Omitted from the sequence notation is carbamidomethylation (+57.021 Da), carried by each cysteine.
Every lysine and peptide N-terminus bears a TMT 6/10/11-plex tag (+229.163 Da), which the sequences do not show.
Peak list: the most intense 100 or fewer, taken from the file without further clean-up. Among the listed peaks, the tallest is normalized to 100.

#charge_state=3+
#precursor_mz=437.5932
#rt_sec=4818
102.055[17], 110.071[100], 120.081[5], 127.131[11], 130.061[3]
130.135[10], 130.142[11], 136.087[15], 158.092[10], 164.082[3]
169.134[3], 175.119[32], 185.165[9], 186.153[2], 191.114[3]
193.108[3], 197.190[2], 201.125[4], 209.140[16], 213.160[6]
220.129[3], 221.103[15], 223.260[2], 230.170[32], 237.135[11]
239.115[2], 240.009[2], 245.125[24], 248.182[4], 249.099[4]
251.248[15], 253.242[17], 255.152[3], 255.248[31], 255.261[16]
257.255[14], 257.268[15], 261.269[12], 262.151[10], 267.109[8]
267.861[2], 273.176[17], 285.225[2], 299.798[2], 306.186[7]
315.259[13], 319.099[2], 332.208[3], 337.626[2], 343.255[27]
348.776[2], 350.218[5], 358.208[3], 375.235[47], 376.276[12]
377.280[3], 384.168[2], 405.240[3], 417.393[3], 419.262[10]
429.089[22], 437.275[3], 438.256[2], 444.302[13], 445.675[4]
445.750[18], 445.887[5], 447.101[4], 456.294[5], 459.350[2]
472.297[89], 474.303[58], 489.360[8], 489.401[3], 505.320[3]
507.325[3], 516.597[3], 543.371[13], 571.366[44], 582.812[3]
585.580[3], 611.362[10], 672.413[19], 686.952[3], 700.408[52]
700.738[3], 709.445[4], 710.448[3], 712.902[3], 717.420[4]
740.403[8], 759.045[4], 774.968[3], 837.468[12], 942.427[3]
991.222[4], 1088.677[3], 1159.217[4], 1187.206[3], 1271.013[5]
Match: IEVEHVISR (prob. 99%)
Mods: only the fixed ones
Calculated mass: 1309.7557 Da
Precursor error: +1.6 ppm
Bond coverage: 8 of 8
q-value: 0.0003
From protein: O-acyltransferase (A0A3Q2DJZ8)
Species: Cyprinodon variegatus
Precursor neutral mass: 1309.758 Da
Order not fixed by the main ion series: none
Matched peaks:
- 102.055: imm E
- 110.071: imm H
- 127.131: tag reporter
- 130.135: tag reporter
- 130.142: tag reporter
- 158.092: y(1)-NH3
- 175.119: y(1)
- 185.165: int. VI-CO
- 201.125: int. IS
- 209.140: int. HV-CO
- 213.160: int. VI
- 230.170: intact tag
- 237.135: int. HV
- 239.115: int. EH-CO
- 245.125: y(2)-NH3
- 249.099: int. EH-H2O
- 262.151: y(2)
- 267.109: int. EH
- 306.186: y(5)^2
- 315.259: a(1)
- 343.255: b(1)
- 350.218: int. HVI
- 358.208: y(3)-NH3
- 375.235: y(3)
- 444.302: a(2)
- 456.294: y(4)-H2O
- 472.297: b(2)
- 474.303: y(4)
- 543.371: a(3)
- 571.366: b(3)
- 611.362: y(5)
- 672.413: a(4)
- 700.408: b(4)
- 740.403: y(6)
- 837.468: b(5)

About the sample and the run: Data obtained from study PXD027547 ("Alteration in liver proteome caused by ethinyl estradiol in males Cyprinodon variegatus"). Organism of origin: Cyprinodon variegatus. The sample: run type: fraction series; material: liver; sex: male; TMT mix: 5 ethinyl estradiol 100 ng/L pools and 5 solvent control (DMSO) pools; time: 7 days exposure. Proteolysis: trypsin. The experiment used LTQ Orbitrap Elite as its mass spectrometer.